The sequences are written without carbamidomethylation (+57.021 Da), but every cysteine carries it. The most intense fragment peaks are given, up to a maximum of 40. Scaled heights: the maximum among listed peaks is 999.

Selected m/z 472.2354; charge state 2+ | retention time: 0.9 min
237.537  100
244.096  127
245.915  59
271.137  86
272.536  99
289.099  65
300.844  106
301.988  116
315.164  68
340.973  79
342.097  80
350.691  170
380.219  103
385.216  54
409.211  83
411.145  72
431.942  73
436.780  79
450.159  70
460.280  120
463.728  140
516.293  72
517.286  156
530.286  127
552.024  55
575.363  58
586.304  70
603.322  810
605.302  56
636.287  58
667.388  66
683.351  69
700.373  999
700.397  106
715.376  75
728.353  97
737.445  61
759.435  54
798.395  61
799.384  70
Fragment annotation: 516.293 is y5; 603.322 is y6 +S; 700.373 is y7 +P; 350.691 is y7^2; 244.096 is b2 +QD; 586.304 is y6-NH3; 683.351 is y7-NH3; 411.145 is b4-NH3; 463.728 is prec-NH3^2
Match: QDPSGNVAR 0.90
Modified residues: none
Chemical formula: C37H62N14O15
Monoisotopic mass: 942.4519 Da
Precursor error: +4.6 ppm
Cleavages seen: 3 of 8
Source protein: mannose-1-phosphate guanylyltransferase (BruAb1_0561, Q57EJ2)
Protein positions: 286-294
Taxon: Brucella abortus

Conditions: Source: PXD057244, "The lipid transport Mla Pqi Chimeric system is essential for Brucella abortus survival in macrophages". The sample originates from Brucella abortus. The study characterises Mpc, a lipid transport complex with homology to the Mla and Pqi systems, in Brucella abortus, looking at its roles in envelope stress tolerance, macrophage survival and outer membrane vesicle lipid composition. This proteomics dataset is a Strep-tag pull-down of MpcA from a strain carrying chromosomal MpcA-StrepTag, used to identify its interaction partners. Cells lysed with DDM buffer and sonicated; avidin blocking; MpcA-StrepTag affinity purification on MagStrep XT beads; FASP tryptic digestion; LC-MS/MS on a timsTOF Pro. Recorded for this sample: material: cell lysate; extract: Strep-tag affinity pull-down of MpcA (MagStrep XT beads). The proteins underwent trypsin digestion. Mass spectrometer used: timsTOF Pro.